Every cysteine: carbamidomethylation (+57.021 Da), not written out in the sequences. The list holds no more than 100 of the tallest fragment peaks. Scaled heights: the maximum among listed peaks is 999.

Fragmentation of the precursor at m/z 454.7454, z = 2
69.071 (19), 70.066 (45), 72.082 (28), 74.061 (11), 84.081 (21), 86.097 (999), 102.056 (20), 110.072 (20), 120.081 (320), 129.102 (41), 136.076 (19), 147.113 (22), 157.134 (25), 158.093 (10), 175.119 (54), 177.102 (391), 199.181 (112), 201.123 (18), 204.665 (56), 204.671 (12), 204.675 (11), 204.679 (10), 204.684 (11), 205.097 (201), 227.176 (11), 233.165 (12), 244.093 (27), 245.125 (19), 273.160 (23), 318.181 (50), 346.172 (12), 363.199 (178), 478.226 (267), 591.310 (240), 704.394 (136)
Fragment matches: imm L/I = 86.097 | a2 = 177.102 | imm F = 120.081 | y4 = 478.226 | y5 = 591.310 | b2 = 205.097 | y3 = 363.199 | y6 = 704.394 | int. LI-CO = 199.181 | y1 = 175.119 | b3 = 318.181 | y2-NH3 = 245.125 | y3-NH3 = 346.172 | imm T = 74.061 | int. LI = 227.176 | y1-NH3 = 158.093
Assignment: GFLIDTSR - 0.99
Chemical formula: C40H65N11O13
Calculated mass: 907.4763 Da
Precursor error: -0.1 ppm
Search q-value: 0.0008
Measured neutral mass: 907.476 Da
Order not fixed by the main ion series: G1-F2, T6-S7

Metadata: The protease here was trypsin. Instrument = Q Exactive.